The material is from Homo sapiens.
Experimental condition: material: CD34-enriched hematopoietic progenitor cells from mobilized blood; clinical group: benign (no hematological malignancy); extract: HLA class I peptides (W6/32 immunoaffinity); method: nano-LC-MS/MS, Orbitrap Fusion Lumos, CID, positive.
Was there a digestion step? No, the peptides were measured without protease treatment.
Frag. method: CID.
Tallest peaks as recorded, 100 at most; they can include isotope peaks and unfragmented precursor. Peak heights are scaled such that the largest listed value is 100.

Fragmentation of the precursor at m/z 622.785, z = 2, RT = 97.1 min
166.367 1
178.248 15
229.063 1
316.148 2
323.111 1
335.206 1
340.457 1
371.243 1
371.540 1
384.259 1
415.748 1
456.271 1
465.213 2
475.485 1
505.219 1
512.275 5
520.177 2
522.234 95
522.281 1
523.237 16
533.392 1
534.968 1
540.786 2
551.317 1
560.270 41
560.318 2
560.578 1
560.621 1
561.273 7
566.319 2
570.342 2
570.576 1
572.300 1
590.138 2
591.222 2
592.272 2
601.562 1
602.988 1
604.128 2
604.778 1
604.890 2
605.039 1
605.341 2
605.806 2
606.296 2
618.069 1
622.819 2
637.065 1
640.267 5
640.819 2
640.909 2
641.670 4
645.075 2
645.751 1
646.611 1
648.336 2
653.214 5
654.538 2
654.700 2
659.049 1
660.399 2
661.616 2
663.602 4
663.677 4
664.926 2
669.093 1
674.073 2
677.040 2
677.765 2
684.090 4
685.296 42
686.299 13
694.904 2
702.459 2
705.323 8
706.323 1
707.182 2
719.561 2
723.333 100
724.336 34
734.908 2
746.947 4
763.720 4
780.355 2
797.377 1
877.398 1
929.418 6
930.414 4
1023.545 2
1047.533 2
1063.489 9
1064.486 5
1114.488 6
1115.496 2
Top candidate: ISDPFYGPWY [almost certain, 99%]
PTMs: none
Elemental formula: C63H77N11O16
Calculated monoisotopic mass: 1243.5550 Da
Share of listed intensity explained: 69%
Cleavages seen: 5 of 9
Source protein: Transmembrane protein 164 (TMEM164, Q5U3C3)
Location: 243-252
Fragment assignments:
m/z 316.148: b3
m/z 465.213: y3
m/z 522.234: y4
m/z 523.237: y4 13C
m/z 560.270: b5
m/z 685.296: y5
m/z 686.299: y5 13C
m/z 705.323: b6-H2O
m/z 706.323: b6-H2O 13C
m/z 723.333: b6
m/z 724.336: b6 13C
m/z 780.355: b7
m/z 929.418: y7
m/z 930.414: y7 13C
m/z 1063.489: b9
m/z 1064.486: b9 13C